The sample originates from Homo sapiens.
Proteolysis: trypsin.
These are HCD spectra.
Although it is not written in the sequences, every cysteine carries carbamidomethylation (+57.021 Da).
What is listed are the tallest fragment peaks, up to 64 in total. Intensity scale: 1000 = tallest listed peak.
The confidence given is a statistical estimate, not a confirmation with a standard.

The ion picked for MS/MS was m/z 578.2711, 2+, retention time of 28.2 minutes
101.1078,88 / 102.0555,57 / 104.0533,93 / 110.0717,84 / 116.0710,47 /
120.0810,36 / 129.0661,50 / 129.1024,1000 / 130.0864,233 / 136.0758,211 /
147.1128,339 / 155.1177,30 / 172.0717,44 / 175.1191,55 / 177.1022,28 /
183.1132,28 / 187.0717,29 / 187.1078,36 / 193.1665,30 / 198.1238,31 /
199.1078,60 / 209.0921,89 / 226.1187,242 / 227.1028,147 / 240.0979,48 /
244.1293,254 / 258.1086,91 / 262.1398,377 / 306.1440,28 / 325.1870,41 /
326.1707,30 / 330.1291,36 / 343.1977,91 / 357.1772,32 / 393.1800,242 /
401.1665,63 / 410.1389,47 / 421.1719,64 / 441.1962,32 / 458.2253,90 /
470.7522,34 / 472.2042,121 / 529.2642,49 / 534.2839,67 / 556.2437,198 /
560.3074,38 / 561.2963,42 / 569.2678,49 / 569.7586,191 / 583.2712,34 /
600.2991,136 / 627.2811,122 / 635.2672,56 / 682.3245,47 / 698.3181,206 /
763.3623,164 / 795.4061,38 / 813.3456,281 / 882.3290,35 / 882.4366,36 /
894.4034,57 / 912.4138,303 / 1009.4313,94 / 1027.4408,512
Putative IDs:
1. KDVDAAYMN(+0.98)K: 99%
Molecular formula: C49H78N12O18S
Stretches of unproven order: none
Labelled peaks: y1-18 at 129.10, y9 at 1027.44, y2 at 262.14, y1 at 147.11, y8 at 912.41, y7 at 813.35, b2 at 244.13, b2-18 at 226.12, y3 at 393.18, y1-17 at 130.09, imm. Y at 136.08, y6 at 698.32, y4 at 556.24, prec-17^2+ at 569.76, b7 at 763.36, b2-17 at 227.10, b6 at 600.30, y5 at 627.28, b9 at 1009.43, imm. M at 104.05, b3 at 343.20, DAA internal at 258.11, b4 at 458.23, a1 at 101.11, DAAY internal at 421.17, DVDA internal at 401.17, b8 at 894.40, b5 at 529.26, prec-18^2+ at 569.27, YMN(+0.98) internal at 410.14, b3-18 at 325.19, DVD internal at 330.13, b6-17 at 583.27, VDAA internal at 357.18, b4-17 at 441.20, b3-17 at 326.17, DA internal at 187.07, AAY internal at 306.14